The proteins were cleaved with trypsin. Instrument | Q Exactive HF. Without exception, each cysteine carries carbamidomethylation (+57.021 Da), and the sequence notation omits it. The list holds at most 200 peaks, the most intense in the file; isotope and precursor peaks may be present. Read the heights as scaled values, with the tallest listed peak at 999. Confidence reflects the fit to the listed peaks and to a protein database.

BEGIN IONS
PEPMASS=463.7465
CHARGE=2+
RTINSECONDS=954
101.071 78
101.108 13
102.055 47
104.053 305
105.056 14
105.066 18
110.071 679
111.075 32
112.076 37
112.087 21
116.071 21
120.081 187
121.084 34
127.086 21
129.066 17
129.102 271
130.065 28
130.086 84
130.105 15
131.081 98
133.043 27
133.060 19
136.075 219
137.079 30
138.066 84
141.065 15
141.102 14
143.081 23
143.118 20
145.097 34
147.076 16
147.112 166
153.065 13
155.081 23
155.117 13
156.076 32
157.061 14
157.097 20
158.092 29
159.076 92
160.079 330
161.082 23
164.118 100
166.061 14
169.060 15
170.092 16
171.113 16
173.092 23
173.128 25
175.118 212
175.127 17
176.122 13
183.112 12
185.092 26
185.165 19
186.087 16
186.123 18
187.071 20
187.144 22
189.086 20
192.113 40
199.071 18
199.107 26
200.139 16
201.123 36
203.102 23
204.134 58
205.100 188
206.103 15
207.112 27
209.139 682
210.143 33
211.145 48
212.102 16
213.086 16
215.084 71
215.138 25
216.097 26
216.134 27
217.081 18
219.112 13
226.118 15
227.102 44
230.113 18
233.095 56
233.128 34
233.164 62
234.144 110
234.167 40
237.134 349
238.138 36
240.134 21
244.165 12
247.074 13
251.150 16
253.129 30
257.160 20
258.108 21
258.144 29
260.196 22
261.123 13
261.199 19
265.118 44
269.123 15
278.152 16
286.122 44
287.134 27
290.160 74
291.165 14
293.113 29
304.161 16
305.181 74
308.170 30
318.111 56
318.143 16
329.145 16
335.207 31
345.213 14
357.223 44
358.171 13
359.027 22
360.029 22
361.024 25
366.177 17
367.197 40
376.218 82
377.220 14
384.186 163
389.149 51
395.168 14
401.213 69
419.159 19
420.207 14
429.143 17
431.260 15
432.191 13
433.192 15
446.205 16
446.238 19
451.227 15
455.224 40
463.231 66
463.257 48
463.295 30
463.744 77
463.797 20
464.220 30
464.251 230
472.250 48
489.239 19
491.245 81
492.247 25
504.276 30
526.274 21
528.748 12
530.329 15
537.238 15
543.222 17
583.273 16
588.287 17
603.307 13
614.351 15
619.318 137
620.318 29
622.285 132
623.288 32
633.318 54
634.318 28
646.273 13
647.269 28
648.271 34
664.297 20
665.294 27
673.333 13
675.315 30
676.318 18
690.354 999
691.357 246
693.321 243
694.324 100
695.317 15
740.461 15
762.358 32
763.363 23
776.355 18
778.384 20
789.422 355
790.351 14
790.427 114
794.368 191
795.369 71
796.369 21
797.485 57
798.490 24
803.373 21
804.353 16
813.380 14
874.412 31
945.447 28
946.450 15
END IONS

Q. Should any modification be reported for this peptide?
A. No modifications to list.

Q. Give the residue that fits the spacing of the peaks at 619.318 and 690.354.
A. Observed difference: 71.036. Matching residue: alanine (A). Residue mass: 71.037.

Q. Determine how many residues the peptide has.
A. Number of residues: 8.

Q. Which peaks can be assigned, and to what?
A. y1 +R = 175.12 | y2 +E = 304.16 | y3 +P = 401.21 | y4 +A = 472.25 | y5 +F = 619.32 | y6 +A = 690.35 | y7 +V = 789.42 | b2 +HV = 237.13 | b3 +A = 308.17 | b5 +FA = 526.27 | y1-NH3 = 158.09 | y2-NH3 = 287.13 | y3-NH3 = 384.19 | y6-NH3 = 673.33 | b3-H2O = 290.16 | a2 = 209.14 | precursor^2 = 463.74 | internal VA-CO = 143.12 | internal VA = 171.11 | internal PE-CO = 199.11 | internal AF = 219.11 | internal PE = 227.10 | immonium E = 102.06 | immonium H = 110.07 | immonium R-NH3 = 112.09 | immonium F = 120.08 | immonium H isotope = 111.08 | immonium F isotope = 121.08 | y1 isotope = 176.12 | a2 isotope = 210.14 | b2 isotope = 238.14 | b3-H2O isotope = 291.17 | y5 isotope = 620.32 | y6 isotope = 691.36 | y7 isotope = 790.43

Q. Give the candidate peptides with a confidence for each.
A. HVAFAPER [firm]
Likely interfering peptide: MTAMDAASK [z=2] - y1 = 147.11 | b2 = 233.10 | y2 = 234.14 | y3 = 305.18 | y4 = 376.22 | y5 = 491.25 | y6 = 622.29 | y7 = 693.32 | y8 = 794.37